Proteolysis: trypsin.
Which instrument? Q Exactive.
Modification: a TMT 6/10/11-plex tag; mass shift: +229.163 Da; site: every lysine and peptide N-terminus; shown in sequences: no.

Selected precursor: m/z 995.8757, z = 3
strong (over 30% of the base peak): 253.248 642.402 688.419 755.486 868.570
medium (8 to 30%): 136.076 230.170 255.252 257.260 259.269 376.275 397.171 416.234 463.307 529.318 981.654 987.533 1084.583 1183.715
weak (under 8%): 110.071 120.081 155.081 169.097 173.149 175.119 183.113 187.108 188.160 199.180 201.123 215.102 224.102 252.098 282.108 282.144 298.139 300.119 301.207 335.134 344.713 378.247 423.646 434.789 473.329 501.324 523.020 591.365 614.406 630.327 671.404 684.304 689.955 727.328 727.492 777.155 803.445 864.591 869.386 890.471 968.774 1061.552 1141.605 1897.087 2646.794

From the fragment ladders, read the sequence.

Since the precursor at m/z 995.8757 has charge 3+, its neutral mass is 2984.605 Da.

y ions, from the C-terminus, starting at water plus a proton (19.018):
y1 376.275: +357.257 = K(+229.16)
y2 463.307: +87.032 = S
y3 591.365: +128.058 = Q
y4 688.419: +97.054 = P
y5 803.445: +115.026 = D
y6 890.471: +87.026 = S
y7 987.533: +97.062 = P
y8 1084.583: +97.050 = P
y9 1141.605: +57.022 = G
Delta (MH+ - last y): 1844.01 = a gap, left open

The b ions, taken from the N-terminus, build up from a proton (1.007):
b1 301.207: +300.200 = A with the terminal +229.16
b2 416.234: +115.027 = D
b3 529.318: +113.084 = L/I
b4 642.402: +113.084 = L/I
b5 755.486: +113.084 = L/I
b6 868.570: +113.084 = L/I
b7 981.654: +113.084 = L/I
b9 1183.715: +202.061 = tentatively A + M, or C + V, or D + S, order unknown

Joining the ladders at b 1183.715 and y 1141.605: 661.30 = a gap, left open

Reading, N- to C-terminus: ADLLLLL[gap 202.061][gap 661.30]GPPSDPQSK (unresolved stretches are given as masses). I and L are not distinguished.

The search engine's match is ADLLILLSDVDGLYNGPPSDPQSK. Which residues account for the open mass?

SD weighs 202.059, for the gap of 202.061.
VDGLYN weighs 661.307, for the gap of 661.30.
Its calculated mass is 2984.611 Da, and the precursor gives 2984.605.

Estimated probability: 99%
Assigned peaks: Y immonium 136.076; int GP 155.081; int LS-H2O 183.113; int DV-CO 187.108; int LS 201.123; int DV 215.102; whole tag 230.170; int PSD-H2O 282.108; int PPS 282.144; int PSD 300.119; b1 301.207; int YNG 335.134; y4(2+) 344.713; y1 376.275; int PPSD 397.171; b2 416.234; y2 463.307; a3 501.324; b3 529.318; y3 591.365; a4 614.406; b4 642.402; y4 688.419; a5 727.492; b5 755.486; y5 803.445; b6 868.570; y6 890.471; b7 981.654; y7 987.533; y8 1084.583; y9 1141.605; b9 1183.715